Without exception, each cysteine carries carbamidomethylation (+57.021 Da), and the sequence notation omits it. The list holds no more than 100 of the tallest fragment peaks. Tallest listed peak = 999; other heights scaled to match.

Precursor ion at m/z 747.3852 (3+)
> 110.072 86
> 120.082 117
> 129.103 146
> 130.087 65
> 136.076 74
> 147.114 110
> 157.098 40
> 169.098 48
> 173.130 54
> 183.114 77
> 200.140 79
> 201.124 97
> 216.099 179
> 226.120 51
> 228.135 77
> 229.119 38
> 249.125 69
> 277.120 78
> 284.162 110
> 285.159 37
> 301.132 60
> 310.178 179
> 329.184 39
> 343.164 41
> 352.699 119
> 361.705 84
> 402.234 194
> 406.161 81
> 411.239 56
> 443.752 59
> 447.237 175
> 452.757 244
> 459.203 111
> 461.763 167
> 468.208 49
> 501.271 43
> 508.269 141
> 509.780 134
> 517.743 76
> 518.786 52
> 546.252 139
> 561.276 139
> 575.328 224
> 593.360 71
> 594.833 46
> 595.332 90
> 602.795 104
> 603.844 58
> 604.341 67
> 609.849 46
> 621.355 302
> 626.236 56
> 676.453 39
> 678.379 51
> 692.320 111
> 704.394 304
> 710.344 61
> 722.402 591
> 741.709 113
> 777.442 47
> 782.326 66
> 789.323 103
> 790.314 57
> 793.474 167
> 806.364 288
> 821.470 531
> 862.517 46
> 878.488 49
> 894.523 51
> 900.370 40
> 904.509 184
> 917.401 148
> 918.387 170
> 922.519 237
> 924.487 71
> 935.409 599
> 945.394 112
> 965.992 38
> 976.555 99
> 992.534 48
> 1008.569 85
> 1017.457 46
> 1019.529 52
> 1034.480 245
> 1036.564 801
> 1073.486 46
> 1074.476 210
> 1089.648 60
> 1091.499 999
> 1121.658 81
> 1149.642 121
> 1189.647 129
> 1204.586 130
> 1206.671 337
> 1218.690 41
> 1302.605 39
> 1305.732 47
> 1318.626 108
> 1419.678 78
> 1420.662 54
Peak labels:
- y(1) +K, 147.11
- y(2) +Y, 310.18
- y(3) +H, 447.24
- y(4) +N, 561.28
- y(5) +M, 692.32
- y(6) +N, 806.36
- y(7) +E, 935.41
- y(7)(2+), 468.21
- y(8) +V, 1034.48
- y(8)(2+), 517.74
- y(9) +G, 1091.50
- y(9)(2+), 546.25
- y(10) +L, 1204.59
- y(10)(2+), 602.80
- y(11) +N, 1318.63
- y(12) +T, 1419.68
- y(12)(2+), 710.34
- b(4), 508.27
- b(5) +L, 621.36
- b(6) +T, 722.40
- b(6)(2+), 361.71
- b(7) +V, 821.47
- b(7)(2+), 411.24
- b(8) +T, 922.52
- b(8)(2+), 461.76
- b(9) +N, 1036.56
- b(9)(2+), 518.79
- b(10) +L, 1149.64
- b(10)(2+), 575.33
- b(11) +G, 1206.67
- b(11)(2+), 603.84
- b(12) +V, 1305.73
- b(17)(2+), 965.99
- y(1)-18, 129.10
- y(1)-17, 130.09
- y(7)-18, 917.40
- y(7)-17, 918.39
- y(7)-18(2+), 459.20
- y(8)-17, 1017.46
- y(9)-18, 1073.49
- y(9)-17, 1074.48
- b(6)-18, 704.39
- b(6)-18(2+), 352.70
- b(7)-18(2+), 402.23
- b(8)-18, 904.51
- b(8)-18(2+), 452.76
- b(9)-17, 1019.53
- b(9)-18(2+), 509.78
- b(11)-17, 1189.65
- b(11)-18(2+), 594.83
- a(5), 593.36
- a(7), 793.47
- a(8), 894.52
- a(9), 1008.57
- a(10), 1121.66
- precursor-17(3+), 741.71
- int. GV, 157.10
- int. TV-28, 173.13
- int. TV-18, 183.11
- int. NL-28, 200.14
- int. TV, 201.12
- int. TN, 216.10
- int. NL, 228.14
- int. VE, 229.12
- int. NLG, 285.16
- int. HY, 301.13
- int. TNL, 329.18
- int. VEN, 343.16
- imm H, 110.07
- imm F, 120.08
- imm Y, 136.08
- b(11)(2+) 13C, 604.34
Likeliest peptide: RFGFLTVTNLGVENMNHYK
Confidence: very strong
Lower-ranked matches: none close
Formula: C101H154N28O28S | Precursor error: +5.8 ppm | Matched intensity: 87% | Bond coverage: 15 of 18 | Neutral mass: 2239.134 Da

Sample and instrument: Sample source (organism): Homo sapiens. The experiment used HCD for fragmentation.